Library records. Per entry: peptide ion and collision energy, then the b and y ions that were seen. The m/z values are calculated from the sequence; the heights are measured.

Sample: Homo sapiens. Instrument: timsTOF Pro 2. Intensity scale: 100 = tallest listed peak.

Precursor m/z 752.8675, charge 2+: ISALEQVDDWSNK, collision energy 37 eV
272.160:37 (b3)
385.245:37 (b4)
514.287:42 (b5)
534.267:30 (y4)
642.346:66 (b6)
764.321:36 (y6)
863.389:73 (y7)
991.448:44 (y8)
1120.491:100 (y9)
1233.575:20 (y10)
1358.622:15 (b12)
1391.644:42 (y12)

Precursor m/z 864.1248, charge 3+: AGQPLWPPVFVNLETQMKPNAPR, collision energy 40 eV
272.172:82 (y2)
682.399:71 (y6)
749.396:84 (y13(2+))
813.440:74 (y7)
1019.035:100 (b18(2+))
1093.583:32 (b10)
1119.099:73 (y19(2+))
1167.625:87 (y20(2+))
1497.784:32 (y13)

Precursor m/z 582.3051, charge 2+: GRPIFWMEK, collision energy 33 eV
407.196:25 (y3)
424.267:29 (b4)
571.335:64 (b5)
593.275:36 (y4)
740.344:35 (y5)
757.414:100 (b6)
853.428:20 (y6)
888.455:40 (b7)
950.480:29 (y7)
1017.497:26 (b8)

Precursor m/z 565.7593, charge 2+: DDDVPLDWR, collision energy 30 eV
346.088:82 (b3)
361.198:100 (y2)
476.225:46 (y3)
542.209:76 (b5)
589.309:49 (y4)
686.362:84 (y5)
900.457:43 (y7)
1015.484:88 (y8)

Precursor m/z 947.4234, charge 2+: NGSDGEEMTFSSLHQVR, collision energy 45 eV
402.246:15 (y3)
431.152:20 (b5)
539.305:35 (y4)
652.389:42 (y5)
739.421:24 (y6)
826.453:100 (y7)
921.325:34 (b9)
973.521:10 (y8)
1074.569:43 (y9)
1242.458:26 (b12)
1334.652:22 (y11)

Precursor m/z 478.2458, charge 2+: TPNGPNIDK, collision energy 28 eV
262.140:28 (y2)
370.172:31 (b4)
375.224:36 (y3)
489.267:37 (y4)
581.268:28 (b6)
586.320:34 (y5)
643.341:91 (y6)
694.352:26 (b7)
757.384:100 (y7)
809.379:29 (b8)
854.437:39 (y8)

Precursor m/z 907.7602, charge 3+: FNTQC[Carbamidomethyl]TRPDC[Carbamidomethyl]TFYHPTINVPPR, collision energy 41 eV
369.224:37 (y3)
491.225:48 (b4)
582.336:50 (y5)
691.285:50 (b11(2+))
695.420:33 (y6)
893.520:69 (y8)
907.438:4 (y15(2+))
908.404:100 (b7)
963.406:33 (b15(2+))
1116.028:24 (y18(2+))
1230.581:52 (y20(2+))
1691.694:20 (b13)

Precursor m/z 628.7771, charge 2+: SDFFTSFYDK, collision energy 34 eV
262.140:19 (y2)
350.135:39 (b3)
425.203:29 (y3)
497.203:33 (b4)
572.271:38 (y4)
598.251:41 (b5)
659.304:80 (y5)
760.351:100 (y6)
907.420:55 (y7)
1054.488:32 (y8)

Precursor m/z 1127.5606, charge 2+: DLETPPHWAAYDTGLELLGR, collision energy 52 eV
556.261:100 (b5)
790.373:78 (b7)
858.504:90 (y8)
976.452:75 (b8)
1118.526:64 (b10)
1136.595:42 (y10)

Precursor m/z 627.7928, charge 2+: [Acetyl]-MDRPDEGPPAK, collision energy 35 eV
315.203:45 (y3)
412.255:31 (y4)
445.186:42 (b3)
469.277:44 (y5)
657.266:25 (b5)
786.309:39 (b6)
810.399:34 (y8)
843.330:100 (b7)
1081.527:31 (y10)
1108.473:15 (b10)

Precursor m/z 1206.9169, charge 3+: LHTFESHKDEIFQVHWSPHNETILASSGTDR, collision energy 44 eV
715.341:64 (b6)
852.400:31 (b7)
919.484:47 (y9)
924.955:96 (b15(2+))
954.453:69 (y17(2+))
1017.995:100 (b16(2+))
1149.575:96 (y11)

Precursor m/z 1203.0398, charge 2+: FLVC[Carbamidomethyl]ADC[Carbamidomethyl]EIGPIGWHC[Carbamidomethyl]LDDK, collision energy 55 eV
261.160:95 (b2)
377.167:69 (y3)
490.251:65 (y4)
520.259:6 (b4)
591.296:61 (b5)
650.281:45 (y5)
706.323:58 (b6)
787.340:58 (y6)
995.396:100 (b8)
1165.502:29 (b10)
1240.578:58 (y10)
1297.599:38 (y11)